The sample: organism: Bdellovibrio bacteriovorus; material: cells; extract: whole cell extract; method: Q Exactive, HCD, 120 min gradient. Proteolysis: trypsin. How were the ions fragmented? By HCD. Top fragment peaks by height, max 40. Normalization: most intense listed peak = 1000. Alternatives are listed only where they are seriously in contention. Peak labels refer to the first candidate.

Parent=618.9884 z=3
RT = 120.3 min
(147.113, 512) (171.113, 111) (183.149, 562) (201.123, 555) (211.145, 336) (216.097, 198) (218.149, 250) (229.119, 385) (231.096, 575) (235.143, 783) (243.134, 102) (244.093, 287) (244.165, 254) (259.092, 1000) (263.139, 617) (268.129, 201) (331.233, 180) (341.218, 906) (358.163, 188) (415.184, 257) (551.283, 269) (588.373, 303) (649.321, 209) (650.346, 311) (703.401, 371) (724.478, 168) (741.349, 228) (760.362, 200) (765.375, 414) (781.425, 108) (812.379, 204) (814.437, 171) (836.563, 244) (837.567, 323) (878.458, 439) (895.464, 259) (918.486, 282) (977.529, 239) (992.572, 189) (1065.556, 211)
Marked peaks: 235.143: a(2) | 263.139: b(2) | 201.123: y(2)-NH3 | 147.113: y(1) | 703.401: y(7) | 588.373: y(6) | 918.486: y(9) | 415.184: internal PTSE | 218.149: y(2) | 1065.556: y(10) | 331.233: y(3) | 814.437: y(8)-NH3
Peptide matches:
1. VYLPTSEFSQDSGLIAK [secure, 99%]
Modifications: none | Calculated monoisotopic mass: 1853.9411 Da | Matched intensity: 34% | Cleavages seen: 8 of 16 | Protein's organism: Bdellovibrio bacteriovorus | Neutral mass: 1853.943 Da | Order not fixed by the main ion series: V1-Y2, L3-E7, S9-Q10, S12-L14